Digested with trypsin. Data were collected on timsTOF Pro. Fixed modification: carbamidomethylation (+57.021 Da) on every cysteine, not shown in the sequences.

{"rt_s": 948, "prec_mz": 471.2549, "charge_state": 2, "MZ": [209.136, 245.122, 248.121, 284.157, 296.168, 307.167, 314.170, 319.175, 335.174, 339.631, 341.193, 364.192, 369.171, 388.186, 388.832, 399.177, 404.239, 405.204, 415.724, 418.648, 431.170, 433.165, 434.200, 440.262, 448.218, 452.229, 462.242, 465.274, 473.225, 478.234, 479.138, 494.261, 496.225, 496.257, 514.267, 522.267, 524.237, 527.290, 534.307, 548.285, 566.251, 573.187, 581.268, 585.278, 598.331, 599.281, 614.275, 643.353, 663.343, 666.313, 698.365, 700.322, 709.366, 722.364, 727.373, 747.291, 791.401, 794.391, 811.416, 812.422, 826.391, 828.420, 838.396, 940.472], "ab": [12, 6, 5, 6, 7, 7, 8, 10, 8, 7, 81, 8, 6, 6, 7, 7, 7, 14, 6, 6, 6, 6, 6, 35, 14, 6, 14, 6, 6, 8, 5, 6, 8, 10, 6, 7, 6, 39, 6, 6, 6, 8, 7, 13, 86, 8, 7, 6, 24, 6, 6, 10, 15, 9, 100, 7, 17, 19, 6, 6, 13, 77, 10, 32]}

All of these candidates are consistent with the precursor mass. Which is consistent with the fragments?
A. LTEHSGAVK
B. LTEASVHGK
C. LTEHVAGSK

Choice B, LTEASVHGK.

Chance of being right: 99%
Peaks accounted for: y3 = 341.193, y7 2+ = 364.192, y4 = 440.262, y5 = 527.290, y6 = 598.331, y7-H2O = 709.366, y7 = 727.373, y8 = 828.420